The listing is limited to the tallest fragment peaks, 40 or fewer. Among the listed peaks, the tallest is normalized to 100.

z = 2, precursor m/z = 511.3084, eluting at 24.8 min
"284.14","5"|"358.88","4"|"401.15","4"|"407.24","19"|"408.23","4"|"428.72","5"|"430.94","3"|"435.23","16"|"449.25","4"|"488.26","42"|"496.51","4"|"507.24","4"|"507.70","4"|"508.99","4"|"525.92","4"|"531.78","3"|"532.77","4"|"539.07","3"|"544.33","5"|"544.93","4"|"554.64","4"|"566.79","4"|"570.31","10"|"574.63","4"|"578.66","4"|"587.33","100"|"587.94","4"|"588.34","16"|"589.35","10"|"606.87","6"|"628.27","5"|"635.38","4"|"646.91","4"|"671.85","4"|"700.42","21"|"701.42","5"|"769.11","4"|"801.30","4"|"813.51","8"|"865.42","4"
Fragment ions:
488.26 → y3 +K(gg)AR
587.33 → y4 +V
700.42 → y5 +I
813.51 → y6 +L
435.23 → b4
570.31 → y4-NH3
407.24 → y6^2 or a4
701.42 → y5 iso1
ID: (pyro)-QPLIVK(gg)AR
Confidence in the match: secure
Elemental formula: C46H80N14O12; Backbone bonds with an ion: 4 of 7; Source protein: 60S large subunit ribosomal protein uL15 variant 2 (A0A7L5NWQ3); Order not shown by the fragments: Q1-P2, K6-R8

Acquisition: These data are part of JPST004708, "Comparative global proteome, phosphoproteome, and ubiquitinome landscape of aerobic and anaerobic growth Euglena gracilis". The sample derives from Euglena gracilis. Enzymatic digestion was performed using trypsin. Fragments were measured at unit resolution, so match them within 0.5 m/z.